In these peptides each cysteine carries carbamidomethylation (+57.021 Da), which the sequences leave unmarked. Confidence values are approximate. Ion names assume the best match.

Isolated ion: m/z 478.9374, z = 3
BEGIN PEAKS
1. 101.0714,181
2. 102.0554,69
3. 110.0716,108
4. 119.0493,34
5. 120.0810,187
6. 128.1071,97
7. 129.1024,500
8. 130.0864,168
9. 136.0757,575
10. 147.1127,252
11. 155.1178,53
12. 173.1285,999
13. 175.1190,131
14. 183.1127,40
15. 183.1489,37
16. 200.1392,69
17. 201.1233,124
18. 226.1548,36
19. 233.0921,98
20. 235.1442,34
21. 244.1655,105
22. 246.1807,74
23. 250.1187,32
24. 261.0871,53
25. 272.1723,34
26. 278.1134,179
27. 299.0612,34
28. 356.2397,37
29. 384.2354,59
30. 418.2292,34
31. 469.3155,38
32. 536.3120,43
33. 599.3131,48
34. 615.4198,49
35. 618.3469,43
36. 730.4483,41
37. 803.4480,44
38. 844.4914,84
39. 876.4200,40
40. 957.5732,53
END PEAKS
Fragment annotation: 173.1285 a2 | 136.0757 imm Y | 129.1024 y1-H2O | 147.1127 y1 | 101.0714 imm Q | 278.1134 int. YN | 130.0864 y1-NH3 | 201.1233 b2 | 244.1655 y4++ | 844.4914 y7 | 246.1807 y2 | 957.5732 y8 | 615.4198 y5 | 536.3120 y9++ | 730.4483 y6 | 183.1127 b2-H2O | 469.3155 y4-H2O | 250.1187 int. YN-CO
Ranked matches:
1. TVYNLNDKQIVK	0.99
Modified residues: none
Theoretical neutral mass: 1433.7878 Da
Share of listed intensity explained: 72%
Bonds covered: 9 of 11
Protein match: DNA ligase 3 (LIG3, P49916)
Organism: Homo sapiens
Neutral mass: 1433.790 Da
Residues the ladder does not order: T1-V2, Q9-I10

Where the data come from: The specimen is from Homo sapiens. Sample conditions: material: peripheral blood mononuclear cells; treatment: inflammatory stimulation; extract: nuclear proteins; method: Q Exactive LC-MS/MS. Cleavage enzyme: trypsin. Fragmentation type: HCD.